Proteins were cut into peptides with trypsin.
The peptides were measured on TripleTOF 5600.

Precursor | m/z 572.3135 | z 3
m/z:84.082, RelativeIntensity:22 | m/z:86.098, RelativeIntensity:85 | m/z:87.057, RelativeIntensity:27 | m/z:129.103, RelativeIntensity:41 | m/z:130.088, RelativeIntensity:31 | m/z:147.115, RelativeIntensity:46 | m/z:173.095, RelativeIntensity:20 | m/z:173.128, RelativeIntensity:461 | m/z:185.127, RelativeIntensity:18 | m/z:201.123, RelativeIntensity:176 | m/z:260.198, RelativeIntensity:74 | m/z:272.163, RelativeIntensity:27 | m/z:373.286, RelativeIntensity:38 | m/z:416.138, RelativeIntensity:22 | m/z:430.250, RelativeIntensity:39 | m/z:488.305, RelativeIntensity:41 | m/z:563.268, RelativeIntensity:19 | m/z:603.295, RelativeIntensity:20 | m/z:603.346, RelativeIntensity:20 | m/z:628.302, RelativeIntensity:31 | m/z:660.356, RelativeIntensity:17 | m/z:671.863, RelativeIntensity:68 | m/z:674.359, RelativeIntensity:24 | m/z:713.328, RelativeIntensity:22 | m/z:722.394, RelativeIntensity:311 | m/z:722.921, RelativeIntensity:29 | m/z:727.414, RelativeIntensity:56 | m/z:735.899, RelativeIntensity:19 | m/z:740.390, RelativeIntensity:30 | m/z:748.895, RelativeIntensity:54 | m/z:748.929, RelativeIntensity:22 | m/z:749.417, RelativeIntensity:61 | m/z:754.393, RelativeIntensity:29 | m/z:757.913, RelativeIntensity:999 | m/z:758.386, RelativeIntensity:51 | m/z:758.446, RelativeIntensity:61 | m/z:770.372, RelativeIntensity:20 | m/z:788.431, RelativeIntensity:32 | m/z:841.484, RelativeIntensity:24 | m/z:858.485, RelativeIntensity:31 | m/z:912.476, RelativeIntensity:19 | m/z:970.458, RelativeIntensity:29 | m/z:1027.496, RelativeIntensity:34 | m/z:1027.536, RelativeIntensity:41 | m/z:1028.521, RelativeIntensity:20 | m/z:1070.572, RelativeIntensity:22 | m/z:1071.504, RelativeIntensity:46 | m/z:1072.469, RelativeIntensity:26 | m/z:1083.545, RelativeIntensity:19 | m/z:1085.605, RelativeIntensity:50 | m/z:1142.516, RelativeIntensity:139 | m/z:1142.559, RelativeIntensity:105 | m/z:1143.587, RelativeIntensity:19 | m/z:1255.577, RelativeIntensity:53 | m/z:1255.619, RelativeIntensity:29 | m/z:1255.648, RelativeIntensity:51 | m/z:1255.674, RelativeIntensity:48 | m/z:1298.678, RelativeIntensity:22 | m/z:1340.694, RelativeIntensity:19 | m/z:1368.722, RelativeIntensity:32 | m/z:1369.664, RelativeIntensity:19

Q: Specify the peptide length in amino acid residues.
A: Residue count: 16.

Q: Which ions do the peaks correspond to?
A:
147.115,y1 +K
260.198,y2 +L
373.286,y3 +L
488.305,y4 +D
603.346,y5 +D
674.359,y6 +A
1085.605,y10
671.863,y12^2+ +TR
722.394,y13^2+ +T
757.913,y14^2+ +A
201.123,b2 +SL
272.163,b3 +A
727.414,b7
129.103,y1-H2O
130.088,y1-NH3
748.895,y14-H2O^2+
173.128,a2
185.127,int. LA
84.082,imm K-NH3
86.098,imm L/I

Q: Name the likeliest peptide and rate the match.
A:
* SLATTRPTVNADDLLK: 99%

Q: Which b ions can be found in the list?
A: b2, b3 and b7.

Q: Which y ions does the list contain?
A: y1, y2, y3, y4, y5, y6, y10, y12, y13 and y14.

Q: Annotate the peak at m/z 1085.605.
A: That peak, m/z 1085.605, is y10: the last 10 residues (PTVNADDLLK), charge 1+.